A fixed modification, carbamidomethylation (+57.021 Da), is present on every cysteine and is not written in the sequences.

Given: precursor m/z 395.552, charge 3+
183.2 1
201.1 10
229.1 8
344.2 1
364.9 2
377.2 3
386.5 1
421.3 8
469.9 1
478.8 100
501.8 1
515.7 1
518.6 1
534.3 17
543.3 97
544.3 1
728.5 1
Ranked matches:
* VEDLYR(+10)PFK(+8) - secure
Mods: a heavy SILAC label on R6 and a heavy SILAC label on K9; Chemical formula: C43[13C]12H83N7[15N]6O15; Monoisotopic mass: 1183.6356 Da; Intensity explained: 91%; Stretches of unproven order: Y5-K9
Annotated peaks: a2 at 201.1, y6 2+ at 421.3, y7 2+ at 478.8, y8-H2O 2+ at 534.3, y8 2+ at 543.3, y5 at 728.5

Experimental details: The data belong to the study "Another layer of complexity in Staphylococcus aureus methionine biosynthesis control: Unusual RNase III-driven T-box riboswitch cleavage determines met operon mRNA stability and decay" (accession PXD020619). Material from Staphylococcus aureus subsp. aureus str. Newman was analysed. Experimental condition: strain: Newman; material: cells; medium: chemically defined medium without methionine; treatment: methionine addition after methionine deprivation; dose: 10 mM methionine. Protease used: trypsin. Expect fragment mass errors of up to 0.5 m/z.